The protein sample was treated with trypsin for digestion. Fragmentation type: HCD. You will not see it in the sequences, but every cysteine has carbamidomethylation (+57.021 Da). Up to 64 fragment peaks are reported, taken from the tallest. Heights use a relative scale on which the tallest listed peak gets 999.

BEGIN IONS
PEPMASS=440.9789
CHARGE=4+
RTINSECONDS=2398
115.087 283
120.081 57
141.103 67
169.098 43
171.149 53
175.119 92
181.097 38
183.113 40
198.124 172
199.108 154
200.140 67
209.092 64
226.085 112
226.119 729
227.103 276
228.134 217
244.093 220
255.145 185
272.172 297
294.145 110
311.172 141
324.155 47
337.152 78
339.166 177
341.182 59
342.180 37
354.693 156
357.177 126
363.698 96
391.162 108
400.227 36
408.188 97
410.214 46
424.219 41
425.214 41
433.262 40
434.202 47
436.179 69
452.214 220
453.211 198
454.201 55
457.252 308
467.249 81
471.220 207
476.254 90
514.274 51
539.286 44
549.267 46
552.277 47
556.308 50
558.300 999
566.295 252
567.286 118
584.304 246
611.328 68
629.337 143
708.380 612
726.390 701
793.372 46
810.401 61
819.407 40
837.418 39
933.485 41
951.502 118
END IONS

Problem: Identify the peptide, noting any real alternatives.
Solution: ENLNLPEPQPATGQPR
Match confidence: 99%

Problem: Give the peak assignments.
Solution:
175.119 y1 +R
272.172 y2 +P
400.227 y3 +Q
457.252 y4 +G
558.300 y5 +T
629.337 y6 +A
726.390 y7 +P
363.698 y7(2+)
951.502 y9 +PQ
476.254 y9(2+)
244.093 b2 +EN
357.177 b3 +L
471.220 b4 +N
584.304 b5 +L
810.401 b7 +PE
255.145 y2-NH3
611.328 y6-H2O
708.380 y7-H2O
354.693 y7-H2O(2+)
837.418 y8-NH3
933.485 y9-H2O
467.249 y9-H2O(2+)
226.085 b2-H2O
339.166 b3-H2O
453.211 b4-H2O
566.295 b5-H2O
793.372 b7-NH3
556.308 a5
141.103 internal PA-CO
169.098 internal PA
198.124 internal PQ-CO
199.108 internal PE-CO
200.140 internal NL-CO
209.092 internal PE-H2O
226.119 internal PQ
227.103 internal PE
228.134 internal NL
324.155 internal PEP
342.180 internal NLN
452.214 internal PEPQ
549.267 internal PEPQP
552.277 internal PQPATG